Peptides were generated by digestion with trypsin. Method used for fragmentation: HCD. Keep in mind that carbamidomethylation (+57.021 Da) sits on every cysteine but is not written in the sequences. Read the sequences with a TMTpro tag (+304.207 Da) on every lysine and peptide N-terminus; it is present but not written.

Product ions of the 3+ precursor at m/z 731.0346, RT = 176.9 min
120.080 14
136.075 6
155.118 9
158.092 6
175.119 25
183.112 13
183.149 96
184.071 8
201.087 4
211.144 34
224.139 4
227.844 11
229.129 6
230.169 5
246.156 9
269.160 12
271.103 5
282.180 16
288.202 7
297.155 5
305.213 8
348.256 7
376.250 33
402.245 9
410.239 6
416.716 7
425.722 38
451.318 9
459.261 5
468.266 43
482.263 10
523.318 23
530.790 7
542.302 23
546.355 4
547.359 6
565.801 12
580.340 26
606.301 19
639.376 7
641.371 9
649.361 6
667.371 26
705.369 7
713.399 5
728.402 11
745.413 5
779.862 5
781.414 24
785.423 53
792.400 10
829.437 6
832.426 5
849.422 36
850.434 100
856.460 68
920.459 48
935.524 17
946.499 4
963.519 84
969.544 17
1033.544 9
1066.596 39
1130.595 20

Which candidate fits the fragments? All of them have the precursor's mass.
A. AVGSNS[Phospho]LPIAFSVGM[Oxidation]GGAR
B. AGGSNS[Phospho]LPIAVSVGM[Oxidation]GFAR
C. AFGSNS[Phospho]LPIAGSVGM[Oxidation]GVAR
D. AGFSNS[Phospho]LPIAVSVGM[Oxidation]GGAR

The answer is AFGSNS[Phospho]LPIAGSVGM[Oxidation]GVAR, option C.

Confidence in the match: 99%
Peaks accounted for:
850.434: b6-H3PO4
183.149: internal LP-CO
963.519: b7-H3PO4
856.460: y10-CH4SO
785.423: y9-CH4SO
920.459: y10
1066.596: y12-CH4SO
849.422: y9
211.144: internal LP
376.250: b1
667.371: b4
580.340: b3
175.119: y1
781.414: b5
523.318: b2
542.302: y6-CH4SO
1130.595: y12
606.301: y6
969.544: y11-CH4SO
282.180: internal PIA
120.080: imm. F
565.801: y12^2
728.402: y8-CH4SO
792.400: y8
246.156: y2
1033.544: y11
402.245: y4
641.371: y7-CH4SO
305.213: whole tag
348.256: a1
705.369: y7
639.376: a4
158.092: y1-NH3
649.361: b4-H2O
229.129: y2-NH3